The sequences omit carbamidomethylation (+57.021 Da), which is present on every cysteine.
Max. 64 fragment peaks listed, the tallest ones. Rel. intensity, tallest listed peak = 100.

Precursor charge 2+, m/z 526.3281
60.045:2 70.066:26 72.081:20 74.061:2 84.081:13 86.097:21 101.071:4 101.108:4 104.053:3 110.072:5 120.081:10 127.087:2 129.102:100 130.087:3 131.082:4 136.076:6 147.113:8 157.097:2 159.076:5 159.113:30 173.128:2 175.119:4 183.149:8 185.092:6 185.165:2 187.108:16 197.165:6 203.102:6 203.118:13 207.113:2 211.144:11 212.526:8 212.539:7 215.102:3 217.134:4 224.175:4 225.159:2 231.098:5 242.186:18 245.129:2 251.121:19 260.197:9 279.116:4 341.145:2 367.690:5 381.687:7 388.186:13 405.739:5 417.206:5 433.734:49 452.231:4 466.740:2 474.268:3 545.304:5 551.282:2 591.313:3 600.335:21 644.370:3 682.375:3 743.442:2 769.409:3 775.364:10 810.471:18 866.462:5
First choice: KIPIPGADLK - 90%
Modified residues: none | Precursor error: -2.0 ppm | Explained intensity: 43% | Bond coverage: 4 of 9 | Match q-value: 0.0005 | Source protein: Flavoprotein (CNAG_01846, J9VXB8) | Residues: 277-286 | Organism: Cryptococcus neoformans
Peaks accounted for:
60.045:2[?] 70.066:26[immonium P] 72.081:20[?] 74.061:2[?] 84.081:13[immonium K-NH3] 86.097:21[immonium L/I] 101.071:4[?] 101.108:4[a1+] 104.053:3[?] 110.072:5[?] 120.081:10[?] 127.087:2[?] 129.102:100[y1-H2O+] 130.087:3[y1-NH3+] 131.082:4[?] 136.076:6[?] 147.113:8[y1+] 157.097:2[?] 159.076:5[?] 159.113:30[?] 173.128:2[?] 175.119:4[?] 183.149:8[?] 185.092:6[?] 185.165:2[?] 187.108:16[?] 197.165:6[?] 203.102:6[?] 203.118:13[?] 207.113:2[?] 211.144:11[?] 212.526:8[?] 212.539:7[?] 215.102:3[?] 217.134:4[?] 224.175:4[b2-H2O+] 225.159:2[b2-NH3+] 231.098:5[?] 242.186:18[b2+] 245.129:2[?] 251.121:19[?] 260.197:9[y2+] 279.116:4[?] 341.145:2[internal-PGAD] 367.690:5[?] 381.687:7[?] 388.186:13[?] 405.739:5[y8++] 417.206:5[?] 433.734:49[?] 452.231:4[?] 466.740:2[?] 474.268:3[?] 545.304:5[?] 551.282:2[internal-PIPGAD] 591.313:3[?] 600.335:21[y6+] 644.370:3[?] 682.375:3[?] 743.442:2[?] 769.409:3[?] 775.364:10[?] 810.471:18[y8+] 866.462:5[?]

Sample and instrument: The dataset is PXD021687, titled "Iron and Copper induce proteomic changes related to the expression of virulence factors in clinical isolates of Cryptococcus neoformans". Organism: Cryptococcus neoformans VNI. Sample conditions: strain: clinical isolate 2807 (VNI); material: cytoplasmic protein extract of yeast cells; medium: minimal medium. Digestion was done with trypsin. The data come from Q Exactive HF.